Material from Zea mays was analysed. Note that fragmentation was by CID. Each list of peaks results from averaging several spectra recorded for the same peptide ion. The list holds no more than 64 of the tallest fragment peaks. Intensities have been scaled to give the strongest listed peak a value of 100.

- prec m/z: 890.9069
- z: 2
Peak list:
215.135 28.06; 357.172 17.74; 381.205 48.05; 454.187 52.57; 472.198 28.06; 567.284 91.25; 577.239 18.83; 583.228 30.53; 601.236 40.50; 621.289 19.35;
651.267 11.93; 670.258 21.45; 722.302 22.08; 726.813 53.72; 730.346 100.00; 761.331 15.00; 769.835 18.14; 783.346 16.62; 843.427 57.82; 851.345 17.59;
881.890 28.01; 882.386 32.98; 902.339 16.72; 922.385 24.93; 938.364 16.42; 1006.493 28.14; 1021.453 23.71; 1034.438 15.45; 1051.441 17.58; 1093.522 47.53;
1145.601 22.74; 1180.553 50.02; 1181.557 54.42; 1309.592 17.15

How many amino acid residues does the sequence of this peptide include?
The peptide has 14 residues.

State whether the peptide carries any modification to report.
None to report.

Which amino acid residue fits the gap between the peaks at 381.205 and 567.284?
The difference is 186.079, which corresponds to tryptophan (W), residue mass 186.079.

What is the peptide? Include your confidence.
EINDESSYLYWAYK
ID confidence: 99%

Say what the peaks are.
  730.346 y5
  567.284 y4
  843.427 y6
  1181.557 y9 iso1
  454.187 b4-H2O
  1180.553 y9
  381.205 y3
  1093.522 y8
  601.236 b5
  882.386 p-NH3++
  583.228 b5-H2O
  1006.493 y7
  215.135 a2
  472.198 b4
  881.890 p-H2O++
  670.258 b6-H2O
  769.835 y12++
  357.172 b3
  1051.441 b9
  1309.592 y10
  938.364 b8

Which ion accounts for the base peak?
The signal at m/z 730.346 corresponds to y5, namely the last 5 residues (YWAYK), charge 1+.

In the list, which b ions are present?
b3, b4, b5, b8 and b9.

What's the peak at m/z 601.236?
That's b5 at m/z 601.236, in other words the first 5 residues (EINDE), charge 1+.

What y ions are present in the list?
y3, y4, y5, y6, y7, y8, y9, y10 and y12.